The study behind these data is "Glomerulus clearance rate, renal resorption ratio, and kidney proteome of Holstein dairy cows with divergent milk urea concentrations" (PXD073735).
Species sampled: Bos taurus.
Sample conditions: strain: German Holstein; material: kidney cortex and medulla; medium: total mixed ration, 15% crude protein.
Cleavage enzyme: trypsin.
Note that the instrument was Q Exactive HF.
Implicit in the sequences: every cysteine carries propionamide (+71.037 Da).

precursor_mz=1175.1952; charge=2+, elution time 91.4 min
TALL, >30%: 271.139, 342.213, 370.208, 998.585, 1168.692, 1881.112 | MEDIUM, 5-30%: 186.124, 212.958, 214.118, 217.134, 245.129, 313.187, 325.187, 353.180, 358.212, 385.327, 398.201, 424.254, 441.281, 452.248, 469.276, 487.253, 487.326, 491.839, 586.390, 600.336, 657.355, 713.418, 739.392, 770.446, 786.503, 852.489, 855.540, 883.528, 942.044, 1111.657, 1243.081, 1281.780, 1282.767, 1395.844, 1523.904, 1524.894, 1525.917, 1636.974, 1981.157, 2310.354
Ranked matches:
- GVNVVPFLELIGLPDSIVNILK - 99%
Modified residues: none
Cleavages seen: 12 of 21
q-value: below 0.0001
Protein match: Protein FAM210A (FAM210A, Q05B67)
Protein positions: 160-181
Taxon: Bos taurus
Observed mass: 2348.376 Da
Peak assignments: 487.326 -> y(4), 586.390 -> y(5), 786.503 -> y(7), 998.585 -> y(9), 1111.657 -> y(10), 1168.692 -> y(11), 1281.780 -> y(12), 1523.904 -> y(14), 1636.974 -> y(15), 1881.112 -> y(17), 271.139 -> b(3), 370.208 -> b(4), 469.276 -> b(5), 883.528 -> y(8)-H2O, 353.180 -> b(4)-NH3, 452.248 -> b(5)-NH3, 342.213 -> a(4), 441.281 -> a(5), 186.124 -> int VN-CO, 214.118 -> int VN, 217.134 -> int PF-CO, 245.129 -> int PF, 313.187 -> int VNV, 358.212 -> int PFL, 487.253 -> int PFLE, 600.336 -> int PFLEL, 713.418 -> int PFLELI